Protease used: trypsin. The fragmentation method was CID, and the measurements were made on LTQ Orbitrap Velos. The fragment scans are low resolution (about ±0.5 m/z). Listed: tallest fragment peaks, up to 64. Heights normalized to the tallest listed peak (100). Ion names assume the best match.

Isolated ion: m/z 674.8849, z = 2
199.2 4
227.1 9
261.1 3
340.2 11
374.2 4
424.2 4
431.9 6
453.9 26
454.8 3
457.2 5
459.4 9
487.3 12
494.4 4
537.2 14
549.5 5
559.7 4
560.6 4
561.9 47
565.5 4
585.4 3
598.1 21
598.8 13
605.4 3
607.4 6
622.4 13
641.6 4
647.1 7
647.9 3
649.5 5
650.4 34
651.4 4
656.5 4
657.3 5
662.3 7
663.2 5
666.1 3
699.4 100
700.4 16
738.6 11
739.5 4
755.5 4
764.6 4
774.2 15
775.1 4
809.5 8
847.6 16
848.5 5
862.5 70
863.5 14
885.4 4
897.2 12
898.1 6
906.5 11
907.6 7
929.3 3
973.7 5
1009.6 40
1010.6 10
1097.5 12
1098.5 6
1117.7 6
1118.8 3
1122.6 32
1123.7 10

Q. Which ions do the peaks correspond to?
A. [(699.4, "y(6)"), (862.5, "y(7) +Y"), (431.9, "y(7)^2"), (1009.6, "y(8) +F"), (1122.6, "y(9) +L"), (561.9, "y(9)^2"), (227.1, "b(2) +LI"), (340.2, "b(3) +L"), (487.3, "b(4) +F"), (650.4, "b(5) +Y"), (1117.7, "b(9)"), (457.2, "y(4)-17"), (585.4, "y(5)-17"), (199.2, "a(2)"), (459.4, "a(4)"), (622.4, "a(5)"), (651.4, "b(5) M+1"), (700.4, "y(6) M+1"), (863.5, "y(7) M+1"), (1010.6, "y(8) M+1"), (1118.8, "b(9) M+1"), (1123.7, "y(9) M+1")]

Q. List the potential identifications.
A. LILFYPQEIGR (0.99)

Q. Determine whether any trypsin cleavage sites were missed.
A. Zero missed sites.

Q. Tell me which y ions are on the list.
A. y6, y7, y8 and y9.

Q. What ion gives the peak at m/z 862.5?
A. The ion at m/z 862.5 is y(7), corresponding to the last 7 residues (YPQEIGR), charge 1+.

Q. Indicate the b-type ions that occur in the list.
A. b2, b3, b4, b5 and b9.